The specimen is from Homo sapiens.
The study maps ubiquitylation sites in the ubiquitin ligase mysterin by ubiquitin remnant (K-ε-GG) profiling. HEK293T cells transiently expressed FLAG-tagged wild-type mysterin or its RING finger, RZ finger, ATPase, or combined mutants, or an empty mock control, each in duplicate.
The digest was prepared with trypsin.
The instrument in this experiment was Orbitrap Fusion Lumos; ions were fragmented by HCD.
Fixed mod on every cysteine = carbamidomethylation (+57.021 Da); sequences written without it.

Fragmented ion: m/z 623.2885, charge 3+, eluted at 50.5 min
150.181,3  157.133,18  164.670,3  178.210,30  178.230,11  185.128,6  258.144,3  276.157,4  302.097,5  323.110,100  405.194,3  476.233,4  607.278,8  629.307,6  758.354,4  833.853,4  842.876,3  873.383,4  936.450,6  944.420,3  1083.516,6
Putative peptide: AIEENNNFSK[GG]MAEEK (moderate); or ALEENNNFSK[GG]MAEEK (very low)
The I/L forms fit the peaks equally well.
Measured neutral mass: 1866.844 Da
Labelled peaks, assuming the first: 157.13 a(2), 185.13 b(2), 258.14 y(2)-18, 276.16 y(2), 405.19 y(3), 476.23 y(4), 607.28 y(5), 833.85 y(13)-17^2, 936.45 y(7), 1083.52 y(8)